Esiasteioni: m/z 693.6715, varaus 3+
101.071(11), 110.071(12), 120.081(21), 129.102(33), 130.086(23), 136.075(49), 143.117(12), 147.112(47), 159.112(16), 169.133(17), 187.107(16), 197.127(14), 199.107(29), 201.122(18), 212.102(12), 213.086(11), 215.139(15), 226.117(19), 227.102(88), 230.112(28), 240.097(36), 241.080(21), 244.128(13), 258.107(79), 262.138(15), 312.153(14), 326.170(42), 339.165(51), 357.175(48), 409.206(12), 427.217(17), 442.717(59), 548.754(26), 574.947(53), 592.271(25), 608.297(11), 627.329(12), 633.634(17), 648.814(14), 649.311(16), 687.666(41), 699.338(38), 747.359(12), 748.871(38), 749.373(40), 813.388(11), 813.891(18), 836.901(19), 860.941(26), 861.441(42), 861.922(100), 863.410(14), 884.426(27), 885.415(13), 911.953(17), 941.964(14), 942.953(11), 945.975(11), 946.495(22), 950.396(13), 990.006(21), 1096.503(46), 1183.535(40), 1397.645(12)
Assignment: QEVPEVTLSPDYRTAMDK
Reliability: confident, 99%
Mods: none
Molecular formula: C89H143N23O32S
Error: -3.1 ppm
Explained intensity: 76%
Backbone bonds with an ion: 11 of 17
Organism: Homo sapiens
Neutral mass: 2077.993 Da
Fragment ions: {"a1": 101.07, "y1-H2O": 129.10, "y1-NH3": 130.09, "immonium Y": 136.08, "y1": 147.11, "int(VP-CO)": 169.13, "int(VP)": 197.13, "int(PE-CO)": 199.11, "int(VT)": 201.12, "int(PD)": 213.09, "int(TL)": 215.14, "int(PE)": 227.10, "a2": 230.11, "b2-H2O": 240.10, "b2-NH3": 241.08, "y2-H2O": 244.13, "b2": 258.11, "y2": 262.14, "int(EVP)": 326.17, "b3-H2O": 339.17, "b3": 357.18, "int(PEVT)": 427.22, "y7++": 442.72, "y9++": 548.75, "y15+++": 574.95, "y10++": 592.27, "int(PEVTLS)": 627.33, "y11++": 648.81, "y11++ M+1": 649.31, "precursor-H2O+++": 687.67, "y12++": 699.34, "y13++": 748.87, "y13++ M+1": 749.37, "y14++": 813.39, "y14++ M+1": 813.89, "y15++": 861.92, "y7": 884.43, "y9": 1096.50, "y10": 1183.54}

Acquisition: Material from Homo sapiens was analysed. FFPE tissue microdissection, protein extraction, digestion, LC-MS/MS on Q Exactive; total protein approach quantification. Conditions of this sample: material: colorectal tissue, microdissected cells (FFPE); clinical group: adenoma. Digestion of the proteins employed trypsin. Tandem mass spectra were obtained by HCD.